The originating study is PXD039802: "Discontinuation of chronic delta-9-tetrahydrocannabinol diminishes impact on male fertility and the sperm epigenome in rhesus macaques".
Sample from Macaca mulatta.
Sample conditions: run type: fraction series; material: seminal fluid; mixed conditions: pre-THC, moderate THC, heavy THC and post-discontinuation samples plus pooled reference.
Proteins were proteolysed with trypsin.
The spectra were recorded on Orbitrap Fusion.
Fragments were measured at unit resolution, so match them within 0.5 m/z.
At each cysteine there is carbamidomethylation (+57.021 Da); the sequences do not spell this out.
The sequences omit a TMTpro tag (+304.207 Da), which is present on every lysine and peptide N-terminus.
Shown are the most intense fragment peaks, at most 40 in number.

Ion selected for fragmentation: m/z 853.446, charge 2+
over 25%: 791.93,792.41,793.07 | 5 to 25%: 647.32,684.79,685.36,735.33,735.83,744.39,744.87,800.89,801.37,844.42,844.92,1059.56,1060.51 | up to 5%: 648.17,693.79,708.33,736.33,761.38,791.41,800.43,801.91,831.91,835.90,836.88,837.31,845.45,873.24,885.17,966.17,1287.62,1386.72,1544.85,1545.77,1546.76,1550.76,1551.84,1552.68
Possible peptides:
1. DNTYSLSSTLTLS (prob. 85%)
Chemical formula: C67[13C]7H121N15[15N]2O28 | Calculated monoisotopic mass: 1704.8743 Da | Observed mass: 1704.877 Da
Annotated peaks: 844.42 = precursor-H2O 2+, 708.33 = y7, 1386.72 = b10